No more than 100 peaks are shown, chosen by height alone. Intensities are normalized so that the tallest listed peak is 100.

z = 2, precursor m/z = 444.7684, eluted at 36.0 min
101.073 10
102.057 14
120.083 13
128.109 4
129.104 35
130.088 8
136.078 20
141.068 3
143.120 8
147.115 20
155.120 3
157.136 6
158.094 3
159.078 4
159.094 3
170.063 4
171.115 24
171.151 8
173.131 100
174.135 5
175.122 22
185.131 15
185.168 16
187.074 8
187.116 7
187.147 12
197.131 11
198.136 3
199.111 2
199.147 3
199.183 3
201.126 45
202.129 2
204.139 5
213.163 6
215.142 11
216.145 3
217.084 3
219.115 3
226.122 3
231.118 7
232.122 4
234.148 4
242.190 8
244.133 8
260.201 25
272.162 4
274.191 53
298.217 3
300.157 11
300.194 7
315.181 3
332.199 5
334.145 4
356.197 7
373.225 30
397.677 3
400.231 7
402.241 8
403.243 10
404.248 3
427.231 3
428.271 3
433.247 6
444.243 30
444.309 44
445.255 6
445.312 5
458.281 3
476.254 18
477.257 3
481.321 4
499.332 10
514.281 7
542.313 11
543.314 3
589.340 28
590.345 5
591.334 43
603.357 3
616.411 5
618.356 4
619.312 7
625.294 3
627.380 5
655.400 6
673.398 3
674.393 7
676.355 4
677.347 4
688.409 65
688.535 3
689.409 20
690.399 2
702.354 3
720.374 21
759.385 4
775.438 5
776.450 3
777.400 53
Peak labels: 175.122 -> y(1), 274.191 -> y(2), 476.254 -> y(4), 589.340 -> y(5), 688.409 -> y(6), 201.126 -> b(2), 300.194 -> b(3), 158.094 -> y(1)-NH3, 173.131 -> a(2), 174.135 -> a(2) isotope, 202.129 -> b(2) isotope, 477.257 -> y(4) isotope, 590.345 -> y(5) isotope, 689.409 -> y(6) isotope
Possible identities:
1) TVVISDVR	0.99
Modified residues: none
Molecular formula: C38H69N11O13
Error: +16.4 ppm
Share of listed intensity explained: 33%
Bond coverage: 5 of 7
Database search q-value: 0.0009
Observed mass: 887.522 Da
Residues the ladder does not order: T1-V2, S5-D6

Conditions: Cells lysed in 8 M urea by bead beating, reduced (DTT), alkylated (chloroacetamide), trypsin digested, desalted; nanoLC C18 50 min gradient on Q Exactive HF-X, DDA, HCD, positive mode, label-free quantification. Recorded for this sample: material: bacterial cells; medium: meat simulation medium; time: exponential growth phase. Protein digestion was performed with trypsin. Instrument = Q Exactive HF-X; fragmentation = HCD.